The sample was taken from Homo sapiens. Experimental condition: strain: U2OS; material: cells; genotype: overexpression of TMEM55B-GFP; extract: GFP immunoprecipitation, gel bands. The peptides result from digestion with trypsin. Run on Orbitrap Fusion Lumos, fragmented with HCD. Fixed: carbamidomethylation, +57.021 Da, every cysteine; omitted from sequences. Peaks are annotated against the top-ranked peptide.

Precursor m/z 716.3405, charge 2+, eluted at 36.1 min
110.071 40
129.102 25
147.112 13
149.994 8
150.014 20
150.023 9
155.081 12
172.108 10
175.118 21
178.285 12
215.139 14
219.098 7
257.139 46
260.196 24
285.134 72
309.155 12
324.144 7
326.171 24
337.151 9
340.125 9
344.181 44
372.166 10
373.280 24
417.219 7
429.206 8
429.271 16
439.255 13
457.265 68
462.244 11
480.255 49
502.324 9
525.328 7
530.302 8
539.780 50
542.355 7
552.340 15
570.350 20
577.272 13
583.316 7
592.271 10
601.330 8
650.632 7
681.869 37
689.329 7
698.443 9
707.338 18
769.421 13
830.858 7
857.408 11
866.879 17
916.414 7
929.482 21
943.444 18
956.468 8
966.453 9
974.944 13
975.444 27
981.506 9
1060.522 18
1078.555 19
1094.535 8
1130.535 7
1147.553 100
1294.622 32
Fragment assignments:
  175.12 y1 +R
  417.22 y3 +QN
  530.30 y4 +L
  929.48 y8
  1060.52 y9 +M
  1147.55 y10 +S
  1294.62 y11 +F
  285.13 b2 +HF
  372.17 b3 +S
  1130.54 y10-NH3
  257.14 a2
  707.34 parent-H2O^2
  110.07 imm(H)
Call: HFSMGNEVLQNR
Estimated confidence: 99%
Error: -4.2 ppm; Intensity explained: 33%; Bonds covered: 7 of 11; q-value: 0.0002; Species: Homo sapiens; Order not shown by the fragments: G5-V8, Q10-N11